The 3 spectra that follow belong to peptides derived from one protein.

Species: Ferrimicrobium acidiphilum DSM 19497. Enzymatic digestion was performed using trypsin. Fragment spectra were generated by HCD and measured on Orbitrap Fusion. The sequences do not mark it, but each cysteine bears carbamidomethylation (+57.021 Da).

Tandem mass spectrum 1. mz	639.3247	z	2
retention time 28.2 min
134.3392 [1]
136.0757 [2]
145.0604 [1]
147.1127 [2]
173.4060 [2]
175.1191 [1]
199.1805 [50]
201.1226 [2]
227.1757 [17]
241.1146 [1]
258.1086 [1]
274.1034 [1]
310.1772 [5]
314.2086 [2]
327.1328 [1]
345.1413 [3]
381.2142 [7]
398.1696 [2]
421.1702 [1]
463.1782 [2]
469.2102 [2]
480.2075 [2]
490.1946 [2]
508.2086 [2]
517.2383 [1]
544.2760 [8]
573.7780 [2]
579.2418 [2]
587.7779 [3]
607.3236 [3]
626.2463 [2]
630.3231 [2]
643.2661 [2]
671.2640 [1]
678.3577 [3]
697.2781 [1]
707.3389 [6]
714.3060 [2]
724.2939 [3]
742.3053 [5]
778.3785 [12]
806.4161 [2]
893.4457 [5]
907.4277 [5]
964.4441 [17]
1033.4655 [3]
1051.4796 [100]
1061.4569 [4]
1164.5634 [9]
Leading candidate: LLSGEAYYAYK - very strong
Fragment ions: y1 147.1127 | y2 310.1772 | y3 381.2142 | y4 544.2760 | y5 707.3389 | y6 778.3785 | y7 907.4277 | y8 964.4441 | y9 1051.4796 | y10 1164.5634 | b2 227.1757 | b3 314.2086 | y9-H2O 1033.4655 | y9-H2O^2 517.2383 | y10-H2O^2 573.7780 | a2 199.1805 | parent-H2O^2 630.3231 | internal SG 145.0604 | internal LS 201.1226 | internal GEA 258.1086 | internal SGE 274.1034 | internal YY 327.1328 | internal SGEA 345.1413 | internal AYY 398.1696 | internal GEAY 421.1702 | internal AYYA 469.2102 | imm. Y 136.0757

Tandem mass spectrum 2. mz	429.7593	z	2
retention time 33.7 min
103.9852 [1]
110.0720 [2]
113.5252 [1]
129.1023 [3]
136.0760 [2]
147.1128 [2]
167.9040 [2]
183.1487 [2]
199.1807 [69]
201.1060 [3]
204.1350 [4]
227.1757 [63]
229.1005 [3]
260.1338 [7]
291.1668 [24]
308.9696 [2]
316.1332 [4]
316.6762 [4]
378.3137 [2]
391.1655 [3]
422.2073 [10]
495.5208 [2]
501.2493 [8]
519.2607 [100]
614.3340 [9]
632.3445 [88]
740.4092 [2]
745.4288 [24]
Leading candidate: ILLPMSGK - very strong
Fragment ions: y1 147.1128 | y2 204.1350 | y3 291.1668 | y4 422.2073 | y5 519.2607 | y5^2 260.1338 | y6 632.3445 | y6^2 316.6762 | y7 745.4288 | b2 227.1757 | y1-H2O 129.1023 | y5-H2O 501.2493 | y6-H2O 614.3340 | a2 199.1807 | internal PM-CO 201.1060 | internal PM 229.1005 | internal PMS 316.1332

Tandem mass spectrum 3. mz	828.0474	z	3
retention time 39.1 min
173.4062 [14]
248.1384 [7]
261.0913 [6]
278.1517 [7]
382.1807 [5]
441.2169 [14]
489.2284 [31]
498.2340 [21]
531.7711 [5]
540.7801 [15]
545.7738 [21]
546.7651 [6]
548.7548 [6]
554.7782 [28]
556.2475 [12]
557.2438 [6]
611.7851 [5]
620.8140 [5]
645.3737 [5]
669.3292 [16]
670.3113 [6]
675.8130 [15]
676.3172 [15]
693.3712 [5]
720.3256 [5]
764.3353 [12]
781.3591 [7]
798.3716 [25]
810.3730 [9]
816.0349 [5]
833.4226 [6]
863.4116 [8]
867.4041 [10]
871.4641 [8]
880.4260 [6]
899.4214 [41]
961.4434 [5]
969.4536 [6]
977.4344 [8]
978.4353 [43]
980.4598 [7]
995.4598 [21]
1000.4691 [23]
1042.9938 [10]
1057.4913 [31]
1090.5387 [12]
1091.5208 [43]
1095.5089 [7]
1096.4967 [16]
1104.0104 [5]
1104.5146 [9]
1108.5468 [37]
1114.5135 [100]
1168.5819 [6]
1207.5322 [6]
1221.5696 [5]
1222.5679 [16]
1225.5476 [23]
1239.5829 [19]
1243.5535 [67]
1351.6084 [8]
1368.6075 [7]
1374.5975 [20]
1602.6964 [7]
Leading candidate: QFGPDHVVDLMEGGTTQ(+0.98)LDYMK - very strong
Fragment ions: y2 278.1517 | y3 441.2169 | y4 556.2475 | y5 669.3292 | y6 798.3716 | y7 899.4214 | y8 1000.4691 | y9 1057.4913 | y10 1114.5135 | y11 1243.5535 | y12 1374.5975 | y14 1602.6964 | y17^2 969.4536 | y20^2 1104.0104 | b7 781.3591 | b8 880.4260 | b9 995.4598 | b9^2 498.2340 | b10 1108.5468 | b10^2 554.7782 | b11 1239.5829 | y10-H2O 1096.4967 | y10-H2O^2 548.7548 | y11-H2O 1225.5476 | b7-NH3 764.3353 | b7-H2O^2 382.1807 | b8-NH3 863.4116 | b9-NH3 978.4353 | b9-H2O^2 489.2284 | b10-H2O 1090.5387 | b10-NH3 1091.5208 | b10-H2O^2 545.7738 | b11-H2O 1221.5696 | b11-NH3 1222.5679 | b11-NH3^2 611.7851 | b12-NH3 1351.6084 | b12-H2O^2 675.8130 | a2 248.1384 | internal ME 261.0913 | b12-H2O^2+i 676.3172 | y20^2+i 1104.5146

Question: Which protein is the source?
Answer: Leucine-binding protein domain-containing protein (FEAC_21700, A0A0D8FSZ8).

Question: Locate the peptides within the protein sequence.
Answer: ILLPMSGK (58-65), QFGPDHVVDLMEGGTTQLDYMK (138-159), LLSGEAYYAYK (173-183).

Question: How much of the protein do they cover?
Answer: They account for 41 of the protein's 434 residues (9%).